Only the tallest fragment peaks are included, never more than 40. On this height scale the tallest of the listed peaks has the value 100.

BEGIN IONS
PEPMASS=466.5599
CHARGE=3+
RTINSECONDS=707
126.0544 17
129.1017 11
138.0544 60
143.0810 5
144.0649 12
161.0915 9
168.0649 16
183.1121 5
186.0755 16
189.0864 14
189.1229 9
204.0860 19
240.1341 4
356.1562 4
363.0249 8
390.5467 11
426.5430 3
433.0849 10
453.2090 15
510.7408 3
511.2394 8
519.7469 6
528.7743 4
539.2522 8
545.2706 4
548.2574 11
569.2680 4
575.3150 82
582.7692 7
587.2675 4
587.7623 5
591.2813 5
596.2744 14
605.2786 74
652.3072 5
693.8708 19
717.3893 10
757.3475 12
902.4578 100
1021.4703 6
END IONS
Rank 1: STSEKHSPPSGNLG
Confidence: probable, 90%
Formula: C57H92N18O23
Calculated monoisotopic mass: 1396.6583 Da
Error: -0.3 ppm
Share of listed intensity explained: 29%
Source protein: Uncharacterized protein (LOC112273403, A0A7I4C5B4)
Residues: 53-66
Species: Physcomitrium patens
Neutral mass: 1396.658 Da
Identified fragments: a2 at 161.0915 | b2 at 189.0864 | y2 at 189.1229 | internal-PSGN at 356.1562 | internal-PPSGN at 453.2090 | b10-H2O^2 at 510.7408 | b10^2 at 519.7469 | b11-H2O^2 at 539.2522 | b11^2 at 548.2574 | b12-H2O^2 at 596.2744 | b12^2 at 605.2786 | b6-H2O at 652.3072 | b7 at 757.3475

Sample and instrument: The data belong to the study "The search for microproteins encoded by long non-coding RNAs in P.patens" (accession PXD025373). Species sampled: Physcomitrium patens. Endogenous peptide extraction as described previously; LC-MS/MS on a Q Exactive HF. Sample details: material: gametophore; extract: endogenous peptides. Digestion enzyme: none used. Instrument and fragmentation method: Q Exactive HF, HCD.